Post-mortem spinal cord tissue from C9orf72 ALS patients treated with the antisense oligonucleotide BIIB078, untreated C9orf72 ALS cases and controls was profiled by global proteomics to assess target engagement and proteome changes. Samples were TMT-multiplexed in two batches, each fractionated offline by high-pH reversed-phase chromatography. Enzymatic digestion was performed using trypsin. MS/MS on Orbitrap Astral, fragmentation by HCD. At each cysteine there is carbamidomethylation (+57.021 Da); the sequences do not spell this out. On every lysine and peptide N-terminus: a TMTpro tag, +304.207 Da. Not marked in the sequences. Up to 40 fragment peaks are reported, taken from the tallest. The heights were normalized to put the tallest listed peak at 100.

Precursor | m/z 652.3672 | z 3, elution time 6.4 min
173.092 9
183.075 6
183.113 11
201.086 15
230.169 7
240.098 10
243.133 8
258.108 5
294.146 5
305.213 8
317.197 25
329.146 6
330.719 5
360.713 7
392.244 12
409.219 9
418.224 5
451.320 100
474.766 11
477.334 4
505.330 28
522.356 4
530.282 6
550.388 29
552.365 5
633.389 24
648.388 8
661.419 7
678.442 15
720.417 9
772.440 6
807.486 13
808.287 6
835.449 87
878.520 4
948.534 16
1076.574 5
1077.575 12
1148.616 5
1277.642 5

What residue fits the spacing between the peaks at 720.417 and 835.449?
Between the peaks lies a gap of 115.032, matching aspartate (D), for which the residue mass is 115.027.

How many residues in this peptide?
Residue count: 12.

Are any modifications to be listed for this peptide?
None.

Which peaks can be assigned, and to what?
mz,ion
451.320,y(1)
835.449,b(5)
550.388,y(2)
505.330,b(2)
633.389,b(3)
948.534,b(6)
201.086,internal EA
678.442,y(3)
807.486,y(4)
392.244,b(1)
1077.575,b(7)
240.098,internal EQ-H2O
173.092,internal EA-CO
720.417,b(4)
305.213,whole tag
243.133,internal LE
661.419,y(3)-NH3
183.075,internal EA-H2O
329.146,internal AEQ
1148.616,b(8)
1277.642,b(9)
258.108,internal EQ
477.334,a(2)
878.520,y(5)

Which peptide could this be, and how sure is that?
SLQSDLEAEQVK
Confidence: confident, 99%

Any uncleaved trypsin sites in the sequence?
None present.